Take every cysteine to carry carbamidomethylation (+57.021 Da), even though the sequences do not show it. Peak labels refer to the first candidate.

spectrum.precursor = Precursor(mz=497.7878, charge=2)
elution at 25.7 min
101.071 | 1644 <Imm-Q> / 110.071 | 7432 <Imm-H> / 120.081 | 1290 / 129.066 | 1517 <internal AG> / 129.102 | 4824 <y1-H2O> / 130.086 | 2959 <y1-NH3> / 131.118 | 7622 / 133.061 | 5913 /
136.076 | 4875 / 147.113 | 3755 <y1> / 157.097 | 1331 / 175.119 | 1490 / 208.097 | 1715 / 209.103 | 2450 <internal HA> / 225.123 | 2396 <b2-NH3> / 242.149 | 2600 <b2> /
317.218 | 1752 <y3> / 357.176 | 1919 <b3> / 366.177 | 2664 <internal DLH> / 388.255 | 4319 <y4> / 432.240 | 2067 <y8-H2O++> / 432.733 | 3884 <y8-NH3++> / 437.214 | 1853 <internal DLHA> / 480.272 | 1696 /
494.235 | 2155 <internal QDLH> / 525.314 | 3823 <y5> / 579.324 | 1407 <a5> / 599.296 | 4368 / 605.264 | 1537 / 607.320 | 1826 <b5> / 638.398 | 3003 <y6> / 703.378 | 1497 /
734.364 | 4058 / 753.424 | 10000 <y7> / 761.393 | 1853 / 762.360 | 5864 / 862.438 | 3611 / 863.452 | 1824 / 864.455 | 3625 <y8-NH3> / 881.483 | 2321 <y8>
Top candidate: LQDLHAGLK [99%]
Calculated monoisotopic mass: 993.5607 Da
Intensity explained: 60%
Cleavages seen: 7 of 8
Precursor neutral mass: 993.561 Da
Order taken from the database: G7-L8

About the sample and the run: Digested with trypsin. Spectra from Q Exactive.